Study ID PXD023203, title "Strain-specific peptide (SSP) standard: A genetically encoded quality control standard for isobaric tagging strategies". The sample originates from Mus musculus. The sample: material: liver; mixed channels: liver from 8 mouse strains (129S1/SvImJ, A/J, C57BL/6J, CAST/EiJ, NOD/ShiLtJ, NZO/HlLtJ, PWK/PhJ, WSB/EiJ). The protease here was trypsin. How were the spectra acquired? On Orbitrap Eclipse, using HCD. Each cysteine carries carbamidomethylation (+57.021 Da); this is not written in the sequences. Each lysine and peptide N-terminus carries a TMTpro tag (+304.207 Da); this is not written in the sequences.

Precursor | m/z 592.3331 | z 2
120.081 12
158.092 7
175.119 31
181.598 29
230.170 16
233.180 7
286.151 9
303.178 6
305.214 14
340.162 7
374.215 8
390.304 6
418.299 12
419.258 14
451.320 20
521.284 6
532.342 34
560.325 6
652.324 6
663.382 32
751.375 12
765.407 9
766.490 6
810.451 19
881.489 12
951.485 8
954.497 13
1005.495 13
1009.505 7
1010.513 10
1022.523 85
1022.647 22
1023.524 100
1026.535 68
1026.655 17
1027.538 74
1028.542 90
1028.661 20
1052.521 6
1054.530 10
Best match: NLMFAQR (near certain)
Modified residues: only the fixed ones | Chemical formula: C46[13C]7H87N13[15N]2O13S | Monoisotopic mass: 1182.6504 Da | Share of listed intensity explained: 25% | Backbone bonds with an ion: 6 of 6 | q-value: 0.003 | Source protein: Bile salt export pump (Abcb11, Q9QY30) | Position in protein: 307-313 | Stretches of unproven order: none
Matched peaks:
imm F	120.081
y1-17	158.092
y1	175.119
y2-17	286.151
y2	303.178
tag ion	305.214
y3	374.215
b1	419.258
y4	521.284
b2	532.342
y5	652.324
b3	663.382
y6	765.407
b4	810.451
b5	881.489